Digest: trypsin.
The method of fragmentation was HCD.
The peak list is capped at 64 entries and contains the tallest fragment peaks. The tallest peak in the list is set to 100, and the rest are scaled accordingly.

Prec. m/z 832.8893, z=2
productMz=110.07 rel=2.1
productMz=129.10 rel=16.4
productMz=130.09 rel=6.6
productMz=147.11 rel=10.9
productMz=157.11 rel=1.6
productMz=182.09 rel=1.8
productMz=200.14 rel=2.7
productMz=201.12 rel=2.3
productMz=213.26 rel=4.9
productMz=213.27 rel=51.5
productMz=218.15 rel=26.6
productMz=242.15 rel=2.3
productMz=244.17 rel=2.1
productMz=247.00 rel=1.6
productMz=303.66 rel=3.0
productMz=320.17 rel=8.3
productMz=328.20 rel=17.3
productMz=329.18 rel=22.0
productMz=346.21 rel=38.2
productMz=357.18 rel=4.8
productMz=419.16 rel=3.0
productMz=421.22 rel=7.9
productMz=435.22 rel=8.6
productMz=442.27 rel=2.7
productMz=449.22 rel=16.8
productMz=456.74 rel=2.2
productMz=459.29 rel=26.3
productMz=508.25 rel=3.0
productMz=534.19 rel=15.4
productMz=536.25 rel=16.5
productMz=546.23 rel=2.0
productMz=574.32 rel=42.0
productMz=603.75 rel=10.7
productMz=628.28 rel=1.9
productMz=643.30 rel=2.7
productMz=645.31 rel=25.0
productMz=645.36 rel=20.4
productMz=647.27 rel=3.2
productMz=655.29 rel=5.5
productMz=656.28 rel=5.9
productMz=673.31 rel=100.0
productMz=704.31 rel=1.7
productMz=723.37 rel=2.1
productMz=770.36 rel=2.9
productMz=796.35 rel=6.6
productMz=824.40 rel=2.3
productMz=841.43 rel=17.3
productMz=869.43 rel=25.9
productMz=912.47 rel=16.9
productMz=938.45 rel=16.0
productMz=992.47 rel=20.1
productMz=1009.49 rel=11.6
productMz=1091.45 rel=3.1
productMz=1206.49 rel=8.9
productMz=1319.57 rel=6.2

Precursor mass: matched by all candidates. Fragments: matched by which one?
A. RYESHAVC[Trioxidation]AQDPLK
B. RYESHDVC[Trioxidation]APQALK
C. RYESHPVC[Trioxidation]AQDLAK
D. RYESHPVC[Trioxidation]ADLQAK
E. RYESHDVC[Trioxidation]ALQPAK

RYESHPVC[Trioxidation]ADLQAK, labeled D.

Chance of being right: 0.90
Assigned peaks: 110.07: immonium H | 129.10: y1-H2O | 130.09: y1-NH3 | 147.11: y1 | 200.14: y2-H2O | 201.12: y2-NH3 | 218.15: y2 | 242.15: int LQ | 320.17: b2 | 328.20: y3-H2O | 329.18: y3-NH3 | 346.21: y3 | 357.18: int DLQ | 419.16: int PVC[Trioxidation]A | 421.22: a3 | 435.22: b7^2+ | 442.27: y4-NH3 | 449.22: b3 | 459.29: y4 | 508.25: a4 | 534.19: int PVC[Trioxidation]AD | 536.25: b4 | 546.23: b9^2+ | 574.32: y5 | 603.75: b10^2+ | 645.31: a5 | 645.36: y6 | 655.29: b5-H2O | 656.28: b5-NH3 | 673.31: b5 | 770.36: b6 | 796.35: y7 | 841.43: a7 | 869.43: b7 | 992.47: y9 | 1091.45: b9 | 1206.49: b10 | 1319.57: b11